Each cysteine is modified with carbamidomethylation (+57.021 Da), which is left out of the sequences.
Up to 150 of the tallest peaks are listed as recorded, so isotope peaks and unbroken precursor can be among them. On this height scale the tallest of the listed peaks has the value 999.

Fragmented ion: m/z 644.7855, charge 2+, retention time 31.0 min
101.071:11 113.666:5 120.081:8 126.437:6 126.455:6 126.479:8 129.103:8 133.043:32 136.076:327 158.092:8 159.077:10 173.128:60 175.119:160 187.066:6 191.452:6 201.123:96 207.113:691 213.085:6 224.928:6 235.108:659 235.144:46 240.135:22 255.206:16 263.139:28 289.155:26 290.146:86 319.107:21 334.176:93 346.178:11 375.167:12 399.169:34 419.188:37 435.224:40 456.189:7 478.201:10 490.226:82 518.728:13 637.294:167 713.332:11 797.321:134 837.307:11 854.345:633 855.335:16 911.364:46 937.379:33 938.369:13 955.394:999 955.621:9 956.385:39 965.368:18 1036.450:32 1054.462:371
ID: AYVTGCFAEDR
Match probability: 0.99
Modifications: only the fixed ones
Elemental formula: C55H81N15O19S
Calculated mass: 1287.5554 Da
Precursor error: +0.8 ppm
Cleavages seen: 9 of 10
Fragment ions:
mz,ion
175.119,y1
290.146,y2
419.188,y3
490.226,y4
637.294,y5
797.321,y6
399.169,y6++
854.345,y7
955.394,y8
478.201,y8++
1054.462,y9
235.108,b2
334.176,b3
435.224,b4
158.092,y1-NH3
937.379,y8-H2O
938.369,y8-NH3
1036.450,y9-H2O
518.728,y9-H2O++
207.113,a2
159.077,TG internal
173.128,VT-CO internal
201.123,VT internal
235.144,YV-CO internal
263.139,YV internal
319.107,TGC internal
120.081,Imm-F
133.043,Imm-C(cam)
136.076,Imm-Y

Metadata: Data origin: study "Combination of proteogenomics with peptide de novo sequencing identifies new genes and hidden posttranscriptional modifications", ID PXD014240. This sample is of Sordaria macrospora origin. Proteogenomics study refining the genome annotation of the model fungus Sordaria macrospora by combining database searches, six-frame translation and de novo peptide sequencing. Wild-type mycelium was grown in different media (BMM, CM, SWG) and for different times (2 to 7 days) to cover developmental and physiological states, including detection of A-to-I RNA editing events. The sample: strain: R19027 (wild type); genotype: wild type; genome: PRJNA391581; material: mycelium; time: 7 days; medium: BMM liquid medium; method: trypsin digestion, pH 8. Protein cleavage by trypsin.